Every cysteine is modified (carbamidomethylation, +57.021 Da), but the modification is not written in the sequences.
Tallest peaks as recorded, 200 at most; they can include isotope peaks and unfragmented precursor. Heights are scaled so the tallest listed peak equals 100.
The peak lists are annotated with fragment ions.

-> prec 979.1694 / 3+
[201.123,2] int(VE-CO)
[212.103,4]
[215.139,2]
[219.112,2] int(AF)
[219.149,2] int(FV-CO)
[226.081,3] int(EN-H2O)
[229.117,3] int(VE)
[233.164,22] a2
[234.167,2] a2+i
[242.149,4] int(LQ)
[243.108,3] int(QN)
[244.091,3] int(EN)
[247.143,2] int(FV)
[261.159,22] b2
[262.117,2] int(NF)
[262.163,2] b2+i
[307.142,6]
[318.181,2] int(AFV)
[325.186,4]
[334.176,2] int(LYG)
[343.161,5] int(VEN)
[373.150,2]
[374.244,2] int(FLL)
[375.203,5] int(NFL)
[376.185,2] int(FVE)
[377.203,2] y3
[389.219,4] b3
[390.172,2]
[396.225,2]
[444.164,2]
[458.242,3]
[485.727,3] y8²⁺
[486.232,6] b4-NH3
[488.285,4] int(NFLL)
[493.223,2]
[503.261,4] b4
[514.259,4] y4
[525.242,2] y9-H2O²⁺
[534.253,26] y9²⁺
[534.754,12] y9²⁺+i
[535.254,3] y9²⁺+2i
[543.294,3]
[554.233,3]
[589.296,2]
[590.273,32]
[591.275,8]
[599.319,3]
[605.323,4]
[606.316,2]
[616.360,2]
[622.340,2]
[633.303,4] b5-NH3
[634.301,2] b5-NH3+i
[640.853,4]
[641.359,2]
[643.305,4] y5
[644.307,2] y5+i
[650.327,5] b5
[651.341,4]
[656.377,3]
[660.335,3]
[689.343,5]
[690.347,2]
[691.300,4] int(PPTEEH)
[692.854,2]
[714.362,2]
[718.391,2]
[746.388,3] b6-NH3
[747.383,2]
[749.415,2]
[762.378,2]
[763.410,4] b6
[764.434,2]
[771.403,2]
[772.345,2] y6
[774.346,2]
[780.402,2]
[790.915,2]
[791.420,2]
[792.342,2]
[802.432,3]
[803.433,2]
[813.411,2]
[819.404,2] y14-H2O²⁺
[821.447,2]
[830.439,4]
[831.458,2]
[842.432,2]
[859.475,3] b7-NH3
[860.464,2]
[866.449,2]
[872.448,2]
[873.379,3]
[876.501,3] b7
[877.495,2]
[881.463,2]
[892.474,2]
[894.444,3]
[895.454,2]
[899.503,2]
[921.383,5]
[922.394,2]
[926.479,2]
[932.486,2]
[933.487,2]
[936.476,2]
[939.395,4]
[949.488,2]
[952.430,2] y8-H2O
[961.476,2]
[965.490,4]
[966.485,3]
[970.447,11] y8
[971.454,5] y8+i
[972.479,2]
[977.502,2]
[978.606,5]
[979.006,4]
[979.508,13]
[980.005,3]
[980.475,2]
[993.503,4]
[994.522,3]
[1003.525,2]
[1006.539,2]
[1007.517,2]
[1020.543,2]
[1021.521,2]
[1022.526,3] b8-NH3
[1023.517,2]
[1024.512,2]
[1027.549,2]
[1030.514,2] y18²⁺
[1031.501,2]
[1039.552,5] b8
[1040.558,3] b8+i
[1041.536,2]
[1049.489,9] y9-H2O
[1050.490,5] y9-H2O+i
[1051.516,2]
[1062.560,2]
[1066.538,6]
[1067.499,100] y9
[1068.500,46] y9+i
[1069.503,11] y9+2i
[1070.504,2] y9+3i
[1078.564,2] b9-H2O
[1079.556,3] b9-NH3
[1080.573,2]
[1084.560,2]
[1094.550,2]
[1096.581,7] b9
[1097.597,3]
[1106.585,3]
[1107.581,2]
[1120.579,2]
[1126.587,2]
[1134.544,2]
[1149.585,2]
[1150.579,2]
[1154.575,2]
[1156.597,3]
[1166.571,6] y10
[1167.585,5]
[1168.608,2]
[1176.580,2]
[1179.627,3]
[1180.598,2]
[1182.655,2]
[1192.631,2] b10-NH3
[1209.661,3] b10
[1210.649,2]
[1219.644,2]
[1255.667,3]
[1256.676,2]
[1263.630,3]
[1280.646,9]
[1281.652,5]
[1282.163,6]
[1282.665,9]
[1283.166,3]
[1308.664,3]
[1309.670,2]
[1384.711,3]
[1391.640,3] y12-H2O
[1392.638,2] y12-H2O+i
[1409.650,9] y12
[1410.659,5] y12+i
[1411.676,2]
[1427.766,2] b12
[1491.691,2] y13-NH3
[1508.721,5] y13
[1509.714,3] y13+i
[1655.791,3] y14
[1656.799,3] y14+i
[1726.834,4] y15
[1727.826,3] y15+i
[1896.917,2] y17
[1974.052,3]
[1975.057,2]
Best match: FLQNFLLYGIAFVENVPPTEEHTEK
Match probability: 99%
Elemental formula: C138H203N31O40; Error: +2.0 ppm; Share of listed intensity explained: 56%; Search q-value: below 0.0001; Protein: Trimethyllysine dioxygenase, mitochondrial (Tmlhe, Q91ZE0); Protein positions: 180-204; Precursor neutral mass: 2934.486 Da; Stretches of unproven order: F1-L2, E14-N15, P18-T19, T23-K25

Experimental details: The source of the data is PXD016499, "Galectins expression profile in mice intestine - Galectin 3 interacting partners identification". Derived from Mus musculus. Sample details: strain: C57BL/6; material: jejunum enterocytes. Digestion was done with trypsin. Fragmented using HCD.